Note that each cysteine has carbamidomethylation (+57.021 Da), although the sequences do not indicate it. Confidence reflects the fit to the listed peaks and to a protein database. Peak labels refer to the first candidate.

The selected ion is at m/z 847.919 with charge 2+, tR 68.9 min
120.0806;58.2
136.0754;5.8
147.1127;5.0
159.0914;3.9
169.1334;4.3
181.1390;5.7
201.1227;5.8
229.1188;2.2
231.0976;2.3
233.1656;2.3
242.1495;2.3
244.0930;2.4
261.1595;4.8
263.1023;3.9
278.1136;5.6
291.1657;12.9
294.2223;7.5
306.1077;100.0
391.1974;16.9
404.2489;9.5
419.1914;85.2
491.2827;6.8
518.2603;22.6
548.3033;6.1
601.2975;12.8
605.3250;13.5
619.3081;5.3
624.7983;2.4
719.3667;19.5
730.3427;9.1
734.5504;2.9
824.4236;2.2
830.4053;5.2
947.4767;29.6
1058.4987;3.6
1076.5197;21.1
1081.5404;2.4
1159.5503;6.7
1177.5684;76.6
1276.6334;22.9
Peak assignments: {"immonium F": 120.0806, "y1": 147.1127, "VT internal": 201.1227, "EV internal": 229.1188, "TE internal": 231.0976, "FL-CO internal": 233.1656, "EN internal": 244.0930, "FL internal": 261.1595, "a2": 278.1136, "y3": 291.1657, "b2": 306.1077, "a3": 391.1974, "y4": 404.2489, "b3": 419.1914, "y5": 491.2827, "b4": 518.2603, "y6": 548.3033, "b5-H2O": 601.2975, "y7": 605.3250, "b5": 619.3081, "y8": 719.3667, "b6-H2O": 730.3427, "y9-H2O": 830.4053, "y10": 947.4767, "y11": 1076.5197, "y12-H2O": 1159.5503, "y12": 1177.5684, "y13": 1276.6334}
Potential peptides:
1. (+43.01)-DFLVTEVENGGSLGSK	99%
Molecular formula: C72H115N19O28; Intensity explained: 92%; Cleavages seen: 12 of 15; Protein's organism: Homo sapiens; Neutral mass: 1693.823 Da

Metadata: The biological source of the sample is Homo sapiens. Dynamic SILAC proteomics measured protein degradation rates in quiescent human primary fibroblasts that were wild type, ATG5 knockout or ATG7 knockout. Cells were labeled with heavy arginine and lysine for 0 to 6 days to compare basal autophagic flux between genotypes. The sample: strain: HCA2-hTert; material: primary fibroblasts; genotype: wild type; treatment: heavy SILAC labeling (13C6 Arg, 13C6 Lys); time: 4 days of labeling; medium: SILAC MEM with 15% dialyzed FBS; setting: confluent quiescent culture; fraction: 3. The experiment used HCD for fragmentation.